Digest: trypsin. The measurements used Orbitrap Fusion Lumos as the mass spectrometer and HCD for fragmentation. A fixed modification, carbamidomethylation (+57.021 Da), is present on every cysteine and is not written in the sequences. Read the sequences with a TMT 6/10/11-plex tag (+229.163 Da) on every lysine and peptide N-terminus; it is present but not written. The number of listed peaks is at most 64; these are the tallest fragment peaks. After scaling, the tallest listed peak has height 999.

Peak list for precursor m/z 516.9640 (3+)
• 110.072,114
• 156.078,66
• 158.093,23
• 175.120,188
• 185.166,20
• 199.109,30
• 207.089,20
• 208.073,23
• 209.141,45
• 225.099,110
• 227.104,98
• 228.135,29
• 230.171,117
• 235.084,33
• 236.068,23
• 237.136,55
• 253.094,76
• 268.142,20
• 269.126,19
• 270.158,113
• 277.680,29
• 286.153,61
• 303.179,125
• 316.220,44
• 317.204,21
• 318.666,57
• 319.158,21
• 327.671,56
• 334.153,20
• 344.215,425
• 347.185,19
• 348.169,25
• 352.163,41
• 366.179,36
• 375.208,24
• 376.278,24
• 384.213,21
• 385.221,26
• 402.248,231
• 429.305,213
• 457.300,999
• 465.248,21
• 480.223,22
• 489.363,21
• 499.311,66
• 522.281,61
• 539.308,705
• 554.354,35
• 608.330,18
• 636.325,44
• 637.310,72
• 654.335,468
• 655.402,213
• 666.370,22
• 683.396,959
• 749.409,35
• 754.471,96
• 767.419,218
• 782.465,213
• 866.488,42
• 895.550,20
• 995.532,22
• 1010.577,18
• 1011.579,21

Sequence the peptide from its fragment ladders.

The precursor ion at m/z 516.9640 carries charge 3+, so its neutral mass is 1547.870 Da.

y-ion ladder, read starting at the C-terminus, from H2O plus a proton (19.018):
y1 175.120: +156.102 = R
y2 303.179: +128.059 = Q
y3 402.248: +99.069 = V
y4 539.308: +137.060 = H
y5 654.335: +115.027 = possibly D
y6 767.419: +113.084 = L/I
y7 866.488: +99.069 = V
y8 995.532: +129.044 = E
Last y ion to MH+: 553.35 = a gap, left open

b ladder, starting at 1.007 for a proton, read from the N-terminus:
b1 344.215: +343.208 = N with the terminal +229.16
b2 457.300: +113.085 = L/I
b3 554.354: +97.054 = P
b4 683.396: +129.042 = E
b5 782.465: +99.069 = V
b6 895.550: +113.085 = L/I
b7 1010.577: +115.027 = possibly D

Together the steps give NLPEVL<115.027>HVQR, with each open stretch written as its mass. L is written for L/I.

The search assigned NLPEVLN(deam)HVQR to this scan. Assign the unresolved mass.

N(deam) weighs 115.027, for the gap of 115.027.
Peptide mass: 1547.862 Da (calculated).

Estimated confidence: 0.99
Fragment ions: Imm-H = 110.072, y1-NH3 = 158.093, y1 = 175.120, int(PE-CO) = 199.109, int(HV-CO) = 209.141, int(N(deam)H-CO) = 225.099, int(PE) = 227.104, int(VQ) = 228.135, intact tag = 230.171, int(HV) = 237.136, int(N(deam)H) = 253.094, y4(2+) = 270.158, y2-NH3 = 286.153, y2 = 303.179, a1 = 316.220, y5-NH3(2+) = 319.158, y5(2+) = 327.671, b1 = 344.215, int(N(deam)HV) = 352.163, int(LN(deam)H) = 366.179, y6(2+) = 384.213, y3-NH3 = 385.221, y3 = 402.248, a2 = 429.305, b2 = 457.300, int(VLN(deam)H) = 465.248, int(N(deam)HVQ) = 480.223, y4-NH3 = 522.281, y4 = 539.308, b3 = 554.354, y5-NH3 = 637.310, y5 = 654.335, a4 = 655.402, b4-NH3 = 666.370, b4 = 683.396, a5 = 754.471, y6 = 767.419, b5 = 782.465, y7 = 866.488, b6 = 895.550, y8 = 995.532, b7 = 1010.577, b7 isotope = 1011.579